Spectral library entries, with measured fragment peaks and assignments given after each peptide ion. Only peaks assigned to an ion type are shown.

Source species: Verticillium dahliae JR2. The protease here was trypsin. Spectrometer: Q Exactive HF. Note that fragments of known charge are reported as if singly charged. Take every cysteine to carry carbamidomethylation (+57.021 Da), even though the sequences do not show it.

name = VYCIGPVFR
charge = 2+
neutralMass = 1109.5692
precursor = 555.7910
M/Z,Int.,Ion
86.097,327,Imm-L/I
120.081,297,Imm-F
133.044,303,Imm-C(cam)
136.076,767,Imm-Y
175.119,191,y1
197.129,38,PV internal
235.145,469,a2
254.150,34,GPV internal
263.138,158,b2
322.190,33,y2
324.101,128,YC internal
423.167,156,b3
518.309,156,y4
558.303,31,y5-17
575.330,999,y5
688.416,644,y6
848.446,672,y7
1011.511,46,y8
//
Match probability: 0.99